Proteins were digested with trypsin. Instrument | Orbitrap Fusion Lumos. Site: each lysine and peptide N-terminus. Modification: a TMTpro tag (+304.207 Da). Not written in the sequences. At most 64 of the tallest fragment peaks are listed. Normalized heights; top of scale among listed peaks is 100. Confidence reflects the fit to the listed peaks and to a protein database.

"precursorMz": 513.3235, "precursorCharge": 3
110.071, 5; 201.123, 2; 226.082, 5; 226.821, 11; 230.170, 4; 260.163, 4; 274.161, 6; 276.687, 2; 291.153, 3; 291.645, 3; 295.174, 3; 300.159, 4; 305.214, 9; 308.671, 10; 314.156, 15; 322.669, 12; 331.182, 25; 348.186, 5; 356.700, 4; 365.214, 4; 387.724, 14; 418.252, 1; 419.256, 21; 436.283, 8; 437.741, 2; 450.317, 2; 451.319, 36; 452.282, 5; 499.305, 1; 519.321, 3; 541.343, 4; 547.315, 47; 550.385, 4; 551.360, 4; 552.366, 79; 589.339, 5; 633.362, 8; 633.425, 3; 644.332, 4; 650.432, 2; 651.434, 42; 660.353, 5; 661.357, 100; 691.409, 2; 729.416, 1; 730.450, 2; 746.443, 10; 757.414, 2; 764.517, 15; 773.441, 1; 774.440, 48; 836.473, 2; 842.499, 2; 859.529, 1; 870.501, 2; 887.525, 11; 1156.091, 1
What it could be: {"NQNLLVTK": "99%"}
Modified residues: only the fixed ones | Explained intensity: 70% | Stretches of unproven order: none
Peak identities:
201.123,internal-VT
276.687,y2++
305.214,whole tag
419.256,b1
451.319,y1
519.321,a2
547.315,b2
552.366,y2
633.362,a3
633.425,y3-H2O
644.332,b3-NH3
651.434,y3
661.357,b3
746.443,a4
757.414,b4-NH3
764.517,y4
774.440,b4
859.529,a5
870.501,b5-NH3
887.525,b5